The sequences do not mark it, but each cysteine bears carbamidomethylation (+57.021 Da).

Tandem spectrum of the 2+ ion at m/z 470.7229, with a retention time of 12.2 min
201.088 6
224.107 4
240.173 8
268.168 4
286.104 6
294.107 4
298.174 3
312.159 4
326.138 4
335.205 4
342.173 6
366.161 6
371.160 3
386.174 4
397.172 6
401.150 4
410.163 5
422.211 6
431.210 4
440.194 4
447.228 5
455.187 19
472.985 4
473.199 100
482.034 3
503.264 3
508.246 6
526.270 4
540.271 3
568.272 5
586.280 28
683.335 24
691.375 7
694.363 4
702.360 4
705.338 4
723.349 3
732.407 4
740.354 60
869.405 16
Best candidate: AEGPISETH [0.99]
Explained intensity: 69%
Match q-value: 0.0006
Source protein: Organic solvent resistance transport system ATP-binding protein (CCNA_03810, A0A0H3CG33)
Position in protein: 248-256
Taxon: Caulobacter vibrioides
Residues the ladder does not order: E7-H9
Interpreted peaks: 386.17 y3 +ETH, 473.20 y4 +S, 586.28 y5 +I, 683.34 y6 +P, 342.17 y6^2, 740.35 y7 +G, 869.41 y8 +E, 201.09 b2 +AE, 455.19 y4-H2O, 568.27 y5-H2O, 268.17 internal GPI, 298.17 internal PIS

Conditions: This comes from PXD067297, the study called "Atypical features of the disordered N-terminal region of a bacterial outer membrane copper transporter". Sample organism: Caulobacter vibrioides NA1000. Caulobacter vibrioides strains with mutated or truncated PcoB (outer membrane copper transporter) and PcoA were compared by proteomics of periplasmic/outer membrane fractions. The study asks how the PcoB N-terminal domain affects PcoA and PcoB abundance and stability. Sample conditions: strain: NA1000; medium: PYE. Digestion enzyme: trypsin. What were the spectra measured on? timsTOF Pro.